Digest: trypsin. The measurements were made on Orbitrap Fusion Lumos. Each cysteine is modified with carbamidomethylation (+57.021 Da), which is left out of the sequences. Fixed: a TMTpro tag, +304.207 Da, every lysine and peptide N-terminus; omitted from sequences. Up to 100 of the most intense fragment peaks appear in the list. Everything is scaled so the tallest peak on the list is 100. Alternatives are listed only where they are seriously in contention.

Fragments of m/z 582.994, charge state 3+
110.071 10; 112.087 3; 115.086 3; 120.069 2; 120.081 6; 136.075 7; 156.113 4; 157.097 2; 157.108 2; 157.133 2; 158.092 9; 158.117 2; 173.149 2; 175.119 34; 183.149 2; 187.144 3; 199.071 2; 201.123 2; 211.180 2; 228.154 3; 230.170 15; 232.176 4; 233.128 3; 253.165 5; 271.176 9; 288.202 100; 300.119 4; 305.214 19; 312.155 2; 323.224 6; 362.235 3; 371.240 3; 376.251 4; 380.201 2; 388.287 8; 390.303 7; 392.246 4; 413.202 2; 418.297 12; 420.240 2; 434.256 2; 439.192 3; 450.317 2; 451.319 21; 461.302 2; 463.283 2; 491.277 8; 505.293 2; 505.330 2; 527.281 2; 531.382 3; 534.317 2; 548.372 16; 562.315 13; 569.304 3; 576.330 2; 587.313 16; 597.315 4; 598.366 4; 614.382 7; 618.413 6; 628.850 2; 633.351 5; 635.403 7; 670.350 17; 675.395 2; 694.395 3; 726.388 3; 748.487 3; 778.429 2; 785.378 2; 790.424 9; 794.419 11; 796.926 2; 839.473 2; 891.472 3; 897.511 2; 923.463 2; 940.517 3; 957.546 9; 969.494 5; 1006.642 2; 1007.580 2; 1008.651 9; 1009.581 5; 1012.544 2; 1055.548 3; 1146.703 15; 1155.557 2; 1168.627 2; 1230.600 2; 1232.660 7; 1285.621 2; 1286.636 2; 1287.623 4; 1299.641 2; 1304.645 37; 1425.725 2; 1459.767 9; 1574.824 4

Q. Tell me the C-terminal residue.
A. Arginine (R)

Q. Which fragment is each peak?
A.
* 175.119 = y1
* 288.202 = y2
* 587.313 = y5
* 957.546 = y8
* 628.850 = y11++
* 362.235 = b1
* 491.277 = b2
* 562.315 = b3
* 675.395 = b4
* 790.424 = b5
* 891.472 = b6
* 1459.767 = b11
* 157.108 = y1-H2O
* 158.092 = y1-NH3
* 271.176 = y2-NH3
* 569.304 = y5-H2O
* 726.388 = y6-NH3
* 839.473 = y7-NH3
* 420.240 = y7-NH3++
* 940.517 = y8-NH3
* 1055.548 = y9-NH3
* 1168.627 = y10-NH3
* 463.283 = a2
* 534.317 = a3
* 300.119 = internal-PSD
* 371.240 = internal-TLR
* 413.202 = internal-PSDL
* 112.087 = imm. R-NH3
* 305.214 = cleaved tag

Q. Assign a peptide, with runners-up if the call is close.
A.
#1 GEALDTLRPSDLR - 99%

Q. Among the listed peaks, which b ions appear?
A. b1, b2, b3, b4, b5, b6 and b11.

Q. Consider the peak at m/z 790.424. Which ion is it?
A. m/z 790.424 is assigned as b5, that is, the first 5 residues (GEALD), charge 1+.